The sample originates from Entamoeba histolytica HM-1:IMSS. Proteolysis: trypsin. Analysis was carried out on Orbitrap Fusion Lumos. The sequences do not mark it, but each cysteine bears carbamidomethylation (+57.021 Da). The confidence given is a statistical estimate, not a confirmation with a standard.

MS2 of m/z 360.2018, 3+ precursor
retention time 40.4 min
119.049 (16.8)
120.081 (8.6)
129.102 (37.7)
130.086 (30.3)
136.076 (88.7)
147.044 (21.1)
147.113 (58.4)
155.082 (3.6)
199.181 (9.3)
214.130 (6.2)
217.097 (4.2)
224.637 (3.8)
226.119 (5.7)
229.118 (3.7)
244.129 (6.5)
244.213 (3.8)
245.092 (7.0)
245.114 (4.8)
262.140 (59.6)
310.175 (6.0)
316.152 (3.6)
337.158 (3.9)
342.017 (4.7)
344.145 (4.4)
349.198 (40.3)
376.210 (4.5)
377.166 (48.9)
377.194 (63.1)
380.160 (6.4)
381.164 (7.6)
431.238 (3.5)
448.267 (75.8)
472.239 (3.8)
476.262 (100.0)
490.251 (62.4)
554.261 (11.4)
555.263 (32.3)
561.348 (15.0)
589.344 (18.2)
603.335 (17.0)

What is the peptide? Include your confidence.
{"RGYVIIDDK": "firm, 99%"}

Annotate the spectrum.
[(129.102, "y1-18"), (130.086, "y1-17"), (136.076, "imm(Y)"), (147.113, "y1"), (214.130, "b2"), (229.118, "int ID"), (244.129, "y2-18"), (245.114, "y2-17"), (262.140, "y2"), (344.145, "int IDD"), (349.198, "a3"), (377.166, "y3"), (377.194, "b3"), (448.267, "a4"), (472.239, "y4-18"), (476.262, "b4"), (490.251, "y4"), (561.348, "a5"), (589.344, "b5"), (603.335, "y5")]

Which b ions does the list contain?
b2, b3, b4 and b5.

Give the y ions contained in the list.
y1, y2, y3, y4 and y5.

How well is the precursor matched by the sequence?
Using the theoretical m/z of 360.2012, one obtains an error of +1.6 ppm.

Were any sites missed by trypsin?
1, located after R1.